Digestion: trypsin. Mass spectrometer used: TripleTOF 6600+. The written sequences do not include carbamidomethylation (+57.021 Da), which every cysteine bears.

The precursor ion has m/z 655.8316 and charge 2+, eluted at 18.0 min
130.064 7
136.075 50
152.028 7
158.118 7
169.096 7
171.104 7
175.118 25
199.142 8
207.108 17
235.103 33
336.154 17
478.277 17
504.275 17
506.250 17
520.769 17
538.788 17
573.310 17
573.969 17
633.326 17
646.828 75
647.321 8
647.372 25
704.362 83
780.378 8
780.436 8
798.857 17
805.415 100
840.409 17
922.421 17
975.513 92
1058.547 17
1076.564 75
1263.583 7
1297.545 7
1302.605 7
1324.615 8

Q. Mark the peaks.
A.
Y immonium	136.075
y1	175.118
b2	235.103
b3	336.154
y4	504.275
y10++	538.788
y5	633.326
parent-H2O++	646.828
parent-NH3++	647.321
y6	704.362
y7	805.415
b9	922.421
y9	975.513
y10-H2O	1058.547
y10	1076.564

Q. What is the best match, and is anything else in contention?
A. {"YATGLTAEDLTR": 0.99}

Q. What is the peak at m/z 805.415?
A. The annotation at m/z 805.415 is y7, which stands for the last 7 residues (TAEDLTR), charge 1+.

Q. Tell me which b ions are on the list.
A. b2, b3 and b9.

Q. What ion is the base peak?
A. The ion y7 gives the peak at m/z 805.415; it corresponds to the last 7 residues (TAEDLTR), charge 1+.